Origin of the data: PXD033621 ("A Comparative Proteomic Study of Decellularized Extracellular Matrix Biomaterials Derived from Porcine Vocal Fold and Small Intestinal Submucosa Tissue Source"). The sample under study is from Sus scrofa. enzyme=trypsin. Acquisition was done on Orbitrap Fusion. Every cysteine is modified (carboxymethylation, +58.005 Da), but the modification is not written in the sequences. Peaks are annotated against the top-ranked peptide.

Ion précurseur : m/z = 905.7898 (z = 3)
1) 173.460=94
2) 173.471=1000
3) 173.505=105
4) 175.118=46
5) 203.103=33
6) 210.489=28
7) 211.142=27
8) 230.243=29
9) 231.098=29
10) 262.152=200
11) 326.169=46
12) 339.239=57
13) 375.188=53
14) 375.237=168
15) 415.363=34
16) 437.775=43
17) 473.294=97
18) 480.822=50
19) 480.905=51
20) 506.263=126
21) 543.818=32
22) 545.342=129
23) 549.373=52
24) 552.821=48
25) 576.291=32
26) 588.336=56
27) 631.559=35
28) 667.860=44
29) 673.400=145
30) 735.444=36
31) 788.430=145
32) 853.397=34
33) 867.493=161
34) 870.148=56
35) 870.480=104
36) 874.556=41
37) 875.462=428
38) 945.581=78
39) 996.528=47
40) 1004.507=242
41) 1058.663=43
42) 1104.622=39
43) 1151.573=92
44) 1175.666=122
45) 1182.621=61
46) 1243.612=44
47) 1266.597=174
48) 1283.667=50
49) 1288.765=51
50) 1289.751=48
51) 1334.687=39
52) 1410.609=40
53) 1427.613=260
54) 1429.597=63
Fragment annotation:
- y1+, 175.118
- a2+, 203.103
- b2+, 231.098
- y2+, 262.152
- PLK internal, 339.239
- y3+, 375.237
- b10-H2O++, 543.818
- y5+, 545.342
- b10++, 552.821
- y10++, 576.291
- b11++, 588.336
- y6+, 673.400
- y7+, 788.430
- y8+, 875.462
- y9+, 1004.507
- b10+, 1104.622
- y10+, 1151.573
- b11+, 1175.666
- y11+, 1266.597
- b12+, 1288.765
- y12+, 1427.613
Matches:
- ETPLKPLPVEALCDFESDQGLISR 99%
Formula: C119H191N29O41S
Calculated monoisotopic mass: 2714.3473 Da
Precursor error: +0.1 ppm
Share of listed intensity explained: 47%
Bonds covered: 14 of 23
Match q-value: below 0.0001
Observed mass: 2714.348 Da
Order not fixed by the main ion series: E1-T2, P3-E10, G20-L21